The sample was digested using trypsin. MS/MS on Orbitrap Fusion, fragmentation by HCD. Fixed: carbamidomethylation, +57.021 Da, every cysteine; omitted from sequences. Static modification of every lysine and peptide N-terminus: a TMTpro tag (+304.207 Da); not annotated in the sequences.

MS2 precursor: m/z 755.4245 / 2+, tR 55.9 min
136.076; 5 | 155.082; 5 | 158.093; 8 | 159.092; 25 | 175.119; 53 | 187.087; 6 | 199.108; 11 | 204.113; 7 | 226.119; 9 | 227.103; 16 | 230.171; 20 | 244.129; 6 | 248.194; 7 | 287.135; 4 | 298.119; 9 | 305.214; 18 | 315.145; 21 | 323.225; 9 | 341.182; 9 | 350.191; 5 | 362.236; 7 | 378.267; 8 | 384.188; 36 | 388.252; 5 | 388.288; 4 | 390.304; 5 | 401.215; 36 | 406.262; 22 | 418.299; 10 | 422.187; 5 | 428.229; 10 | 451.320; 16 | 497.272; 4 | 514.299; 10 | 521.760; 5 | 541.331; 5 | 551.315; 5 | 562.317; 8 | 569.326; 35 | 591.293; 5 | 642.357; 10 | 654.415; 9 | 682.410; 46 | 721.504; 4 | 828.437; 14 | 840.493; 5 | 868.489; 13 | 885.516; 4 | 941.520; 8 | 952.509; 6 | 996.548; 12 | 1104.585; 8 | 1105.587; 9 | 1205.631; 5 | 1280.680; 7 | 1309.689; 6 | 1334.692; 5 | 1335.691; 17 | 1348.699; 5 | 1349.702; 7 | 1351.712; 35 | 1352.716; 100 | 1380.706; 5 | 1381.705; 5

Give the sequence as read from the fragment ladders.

Precursor: m/z 755.4245; charge: 2+; neutral mass: 1508.834 Da.

With water plus a proton (19.018) as the starting point, the y ladder from the C-terminus reads:
y1 175.119: +156.101 = R
y3 401.215: +226.096 = possibly E + P
y4 514.299: +113.084 = L/I
y5 642.357: +128.058 = Q
y6 828.437: +186.080 = W
y7 941.520: +113.083 = L/I
y8 1104.585: +163.065 = Y
Step from the last y ion to MH+: 405.26 = T with the terminal +304.21

b series from the N-terminal end, starting value H+ (1.007):
b1 406.262: +405.255 = T with the terminal +304.21
b2 569.326: +163.064 = Y
b3 682.410: +113.084 = L/I
b4 868.489: +186.079 = W
b5 996.548: +128.059 = Q

Sequence with mass gaps: TYLWQL<gap 226.096>R. L = Leu or Ile.

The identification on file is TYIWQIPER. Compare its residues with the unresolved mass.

The gap of 226.096 is PE, calculated 226.095.
Calculated mass 1508.831 Da; observed 1508.834 Da.

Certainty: confident
Assigned peaks:
136.076 → immonium Y
158.093 → y(1)-17
159.092 → immonium W
175.119 → y(1)
199.108 → int. PE-28
227.103 → int. PE
287.135 → y(2)-17
305.214 → intact tag
315.145 → int. WQ
378.267 → a(1)
384.188 → y(3)-17
401.215 → y(3)
406.262 → b(1)
428.229 → int. IWQ
497.272 → y(4)-17
514.299 → y(4)
541.331 → a(2)
551.315 → b(2)-18
569.326 → b(2)
591.293 → int. YIWQ
642.357 → y(5)
654.415 → a(3)
682.410 → b(3)
828.437 → y(6)
840.493 → a(4)
868.489 → b(4)
941.520 → y(7)
996.548 → b(5)
1104.585 → y(8)
1105.587 → y(8) isotope